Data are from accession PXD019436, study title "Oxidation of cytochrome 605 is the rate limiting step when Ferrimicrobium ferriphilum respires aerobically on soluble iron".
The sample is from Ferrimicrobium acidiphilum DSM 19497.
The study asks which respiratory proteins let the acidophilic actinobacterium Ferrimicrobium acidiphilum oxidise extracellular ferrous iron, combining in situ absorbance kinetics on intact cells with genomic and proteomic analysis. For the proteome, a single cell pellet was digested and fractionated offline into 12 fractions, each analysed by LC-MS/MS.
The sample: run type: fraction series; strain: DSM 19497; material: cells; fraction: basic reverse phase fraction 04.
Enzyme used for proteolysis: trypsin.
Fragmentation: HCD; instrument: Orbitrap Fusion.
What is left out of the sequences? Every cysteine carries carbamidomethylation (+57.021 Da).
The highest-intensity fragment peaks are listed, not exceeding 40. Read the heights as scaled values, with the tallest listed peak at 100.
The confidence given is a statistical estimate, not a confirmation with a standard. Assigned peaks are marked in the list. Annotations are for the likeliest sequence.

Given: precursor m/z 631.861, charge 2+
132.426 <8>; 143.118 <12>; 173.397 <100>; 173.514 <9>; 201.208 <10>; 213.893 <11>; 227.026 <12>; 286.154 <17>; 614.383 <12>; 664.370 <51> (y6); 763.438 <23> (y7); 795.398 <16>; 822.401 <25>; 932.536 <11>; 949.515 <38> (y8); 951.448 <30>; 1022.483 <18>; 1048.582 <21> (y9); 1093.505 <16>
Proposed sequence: ITVWVPSYLGK (90%)
Formula: C62H95N13O15
Calculated mass: 1261.7071 Da
Backbone bonds with an ion: 4 of 10
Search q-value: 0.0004
Protein: HTH-type transcriptional repressor YvoA (yvoA, A0A0D8FV31)
Location: 97-107
Organism: Ferrimicrobium acidiphilum